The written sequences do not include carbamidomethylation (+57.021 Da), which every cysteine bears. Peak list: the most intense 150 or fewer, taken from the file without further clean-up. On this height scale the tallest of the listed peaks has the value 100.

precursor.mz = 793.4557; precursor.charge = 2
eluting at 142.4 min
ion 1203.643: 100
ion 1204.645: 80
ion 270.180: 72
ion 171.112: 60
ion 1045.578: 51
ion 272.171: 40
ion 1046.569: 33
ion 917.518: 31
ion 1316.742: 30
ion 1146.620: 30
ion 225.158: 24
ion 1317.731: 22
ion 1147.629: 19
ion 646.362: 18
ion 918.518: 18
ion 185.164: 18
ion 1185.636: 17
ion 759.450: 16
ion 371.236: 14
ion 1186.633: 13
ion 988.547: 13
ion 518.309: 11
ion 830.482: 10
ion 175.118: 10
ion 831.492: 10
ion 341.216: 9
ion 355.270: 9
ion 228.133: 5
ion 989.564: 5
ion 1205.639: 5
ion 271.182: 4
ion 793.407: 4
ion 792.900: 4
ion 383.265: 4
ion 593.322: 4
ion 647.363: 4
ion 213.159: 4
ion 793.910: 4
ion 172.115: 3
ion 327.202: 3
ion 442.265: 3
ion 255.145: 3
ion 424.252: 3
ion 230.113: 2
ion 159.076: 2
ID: VAVIGTGASAIQFVPR (prob. 99%)
Elemental formula: C72H120N20O20
Monoisotopic mass: 1584.8988 Da
Intensity explained: 87%
Backbone bonds with an ion: 14 of 15
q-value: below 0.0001
Species: Pseudomonas aeruginosa
Observed mass: 1584.897 Da
Order not shown by the fragments: V1-A2
Peak labels:
mz,ion
1203.643,y12
1204.645,y12 isotope
270.180,b3
171.112,b2
1045.578,y10
272.171,y2
917.518,y8
1316.742,y13
1146.620,y11
1147.629,y11 isotope
646.362,y5
918.518,y8 isotope
185.164,VI-CO internal
1185.636,y12-H2O
759.450,y6
371.236,y3
1186.633,y12-H2O isotope
988.547,y9
518.309,y4
830.482,y7
175.118,y1
831.492,y7 isotope
341.216,AVIG internal
355.270,a4
1205.639,y12 2nd isotope
271.182,b3 isotope
383.265,b4
593.322,y12-H2O 2+
647.363,y5 isotope
213.159,VI internal
172.115,b2 isotope
255.145,y2-NH3
230.113,TGA internal
159.076,GT internal

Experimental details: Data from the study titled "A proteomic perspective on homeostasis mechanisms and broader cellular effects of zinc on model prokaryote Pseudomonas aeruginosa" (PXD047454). Organism(s): Pseudomonas aeruginosa PAO1. The sample: material: cells; medium: M9 minimal medium; time: 16 h (mid-log phase). For digestion, trypsin was used. What were the spectra measured on? Q Exactive.